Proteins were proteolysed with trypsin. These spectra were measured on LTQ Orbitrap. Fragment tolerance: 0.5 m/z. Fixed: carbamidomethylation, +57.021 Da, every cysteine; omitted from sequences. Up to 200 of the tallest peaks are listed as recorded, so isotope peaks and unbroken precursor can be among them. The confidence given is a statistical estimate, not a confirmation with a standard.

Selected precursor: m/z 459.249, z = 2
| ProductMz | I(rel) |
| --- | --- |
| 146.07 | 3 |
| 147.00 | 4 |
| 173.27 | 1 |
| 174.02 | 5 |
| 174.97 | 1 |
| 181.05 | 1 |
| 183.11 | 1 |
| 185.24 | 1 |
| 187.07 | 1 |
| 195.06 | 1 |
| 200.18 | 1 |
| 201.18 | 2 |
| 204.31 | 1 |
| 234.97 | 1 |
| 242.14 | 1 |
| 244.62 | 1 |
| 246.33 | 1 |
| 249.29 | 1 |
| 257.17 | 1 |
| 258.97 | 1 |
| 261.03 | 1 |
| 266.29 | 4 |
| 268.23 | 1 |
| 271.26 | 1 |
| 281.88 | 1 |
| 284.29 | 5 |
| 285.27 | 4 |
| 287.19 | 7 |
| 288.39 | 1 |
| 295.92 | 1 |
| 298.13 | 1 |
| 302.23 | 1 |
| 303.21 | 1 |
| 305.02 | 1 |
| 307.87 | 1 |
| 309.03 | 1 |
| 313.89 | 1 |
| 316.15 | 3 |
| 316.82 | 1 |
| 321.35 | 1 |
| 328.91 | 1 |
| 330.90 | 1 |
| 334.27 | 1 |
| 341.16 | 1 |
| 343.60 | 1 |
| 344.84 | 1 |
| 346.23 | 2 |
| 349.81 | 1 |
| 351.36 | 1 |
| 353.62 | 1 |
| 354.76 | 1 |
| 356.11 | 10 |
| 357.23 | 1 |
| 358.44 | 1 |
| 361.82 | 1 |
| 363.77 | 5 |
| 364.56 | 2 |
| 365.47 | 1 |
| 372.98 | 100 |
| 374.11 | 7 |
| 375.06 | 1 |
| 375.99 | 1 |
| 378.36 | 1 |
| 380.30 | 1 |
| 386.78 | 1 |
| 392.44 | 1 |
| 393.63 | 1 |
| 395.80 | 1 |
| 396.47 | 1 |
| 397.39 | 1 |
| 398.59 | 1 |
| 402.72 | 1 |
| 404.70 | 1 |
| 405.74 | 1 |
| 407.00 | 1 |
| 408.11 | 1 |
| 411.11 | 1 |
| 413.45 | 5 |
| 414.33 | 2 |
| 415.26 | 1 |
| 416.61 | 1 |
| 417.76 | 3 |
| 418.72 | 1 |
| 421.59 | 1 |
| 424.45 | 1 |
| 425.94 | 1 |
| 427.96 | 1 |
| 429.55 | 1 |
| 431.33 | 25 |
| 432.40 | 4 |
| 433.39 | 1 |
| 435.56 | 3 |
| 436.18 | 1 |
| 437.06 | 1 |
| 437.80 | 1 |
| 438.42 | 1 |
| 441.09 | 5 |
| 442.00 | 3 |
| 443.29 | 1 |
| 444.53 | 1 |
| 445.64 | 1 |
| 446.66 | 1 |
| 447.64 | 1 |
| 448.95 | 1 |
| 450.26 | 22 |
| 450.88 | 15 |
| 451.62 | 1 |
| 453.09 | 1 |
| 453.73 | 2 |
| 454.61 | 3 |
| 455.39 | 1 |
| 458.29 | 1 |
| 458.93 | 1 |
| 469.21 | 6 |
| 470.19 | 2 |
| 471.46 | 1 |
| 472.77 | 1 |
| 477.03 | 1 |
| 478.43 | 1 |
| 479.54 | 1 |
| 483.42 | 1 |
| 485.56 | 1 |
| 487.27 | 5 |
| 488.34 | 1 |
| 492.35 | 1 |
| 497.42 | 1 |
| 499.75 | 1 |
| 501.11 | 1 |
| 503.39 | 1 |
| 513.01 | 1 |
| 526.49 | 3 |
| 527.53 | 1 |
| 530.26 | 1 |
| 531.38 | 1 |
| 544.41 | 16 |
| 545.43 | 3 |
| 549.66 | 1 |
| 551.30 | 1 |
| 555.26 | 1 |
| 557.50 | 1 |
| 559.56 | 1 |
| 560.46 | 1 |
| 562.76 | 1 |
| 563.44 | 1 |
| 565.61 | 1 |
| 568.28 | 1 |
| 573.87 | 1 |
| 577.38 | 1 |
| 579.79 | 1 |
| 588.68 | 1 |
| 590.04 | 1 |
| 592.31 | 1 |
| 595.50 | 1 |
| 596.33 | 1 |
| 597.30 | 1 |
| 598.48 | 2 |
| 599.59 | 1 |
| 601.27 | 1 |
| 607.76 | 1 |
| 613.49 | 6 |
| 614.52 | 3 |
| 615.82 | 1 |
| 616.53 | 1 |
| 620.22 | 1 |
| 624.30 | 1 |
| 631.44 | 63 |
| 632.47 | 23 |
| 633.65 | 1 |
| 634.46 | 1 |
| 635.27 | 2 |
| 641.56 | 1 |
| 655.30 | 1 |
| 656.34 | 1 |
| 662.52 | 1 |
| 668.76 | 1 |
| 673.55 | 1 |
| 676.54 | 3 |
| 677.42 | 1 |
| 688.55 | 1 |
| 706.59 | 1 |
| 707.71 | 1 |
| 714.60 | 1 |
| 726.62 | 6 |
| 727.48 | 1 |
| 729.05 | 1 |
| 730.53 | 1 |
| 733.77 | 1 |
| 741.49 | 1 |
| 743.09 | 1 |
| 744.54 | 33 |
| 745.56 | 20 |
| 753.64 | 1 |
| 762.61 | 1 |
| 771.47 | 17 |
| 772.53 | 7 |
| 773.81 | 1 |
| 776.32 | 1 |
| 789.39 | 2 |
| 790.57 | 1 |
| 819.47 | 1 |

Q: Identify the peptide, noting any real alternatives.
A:
* (ac)-MLSIFHK - secure, 99%

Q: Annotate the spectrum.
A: 372.98 is y6++, 631.44 is y5, 744.54 is y6, 431.33 is y3, 632.47 is y5 iso1, 450.26 is p-H2O++, 745.56 is y6 iso1, 771.47 is b6, 544.41 is y4, 356.11 is b3-H2O, 772.53 is b6 iso1, 287.19 is b2, 613.49 is y5-H2O, 487.27 is b4, 284.29 is y2, 174.02 is b1, 432.40 is y3 iso1, 266.29 is y2-H2O, 545.43 is y4 iso1, 146.07 is a1, 357.23 is b3-H2O iso1, 488.34 is b4 iso1

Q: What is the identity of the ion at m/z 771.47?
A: m/z 771.47: b6, the first 6 residues (MLSIFH), charge 1+.